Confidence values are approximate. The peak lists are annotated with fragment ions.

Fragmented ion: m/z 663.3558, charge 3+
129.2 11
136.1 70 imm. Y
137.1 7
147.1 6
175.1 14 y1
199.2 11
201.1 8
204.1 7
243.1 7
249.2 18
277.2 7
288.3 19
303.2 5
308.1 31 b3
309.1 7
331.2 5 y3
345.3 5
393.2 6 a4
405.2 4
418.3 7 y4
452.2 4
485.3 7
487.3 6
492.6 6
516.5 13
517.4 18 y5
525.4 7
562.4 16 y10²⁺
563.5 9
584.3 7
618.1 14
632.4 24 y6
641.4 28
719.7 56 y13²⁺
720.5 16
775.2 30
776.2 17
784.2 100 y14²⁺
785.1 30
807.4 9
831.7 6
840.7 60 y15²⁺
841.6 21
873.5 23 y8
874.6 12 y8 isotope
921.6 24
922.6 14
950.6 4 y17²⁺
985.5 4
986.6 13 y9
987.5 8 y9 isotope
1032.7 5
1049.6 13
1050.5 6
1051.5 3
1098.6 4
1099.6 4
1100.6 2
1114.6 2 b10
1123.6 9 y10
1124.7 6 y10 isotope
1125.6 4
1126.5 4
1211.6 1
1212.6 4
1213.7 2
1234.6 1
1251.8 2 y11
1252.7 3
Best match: SGYIESVQHILKDVSGVR via the M+1 peak
Chance of being right: 45%
Competing matches: SGYIESVQ[Deamidated]HILKDVSGVR (prob. 35%)
A deamidated peptide is hard to tell from a heavier isotope of the unmodified one.
Neutral mass: 1987.046 Da (M+1 peak)

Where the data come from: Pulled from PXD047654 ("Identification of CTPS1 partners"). Sample species: Homo sapiens. Recorded for this sample: strain: HEK293T; material: cells; extract: GFP-Trap immunoprecipitate, on-bead tryptic digest. Peptides were produced with trypsin as the protease. MS2 spectra: HCD, acquired on Orbitrap Fusion. Fragment m/z values are accurate only to about 0.5.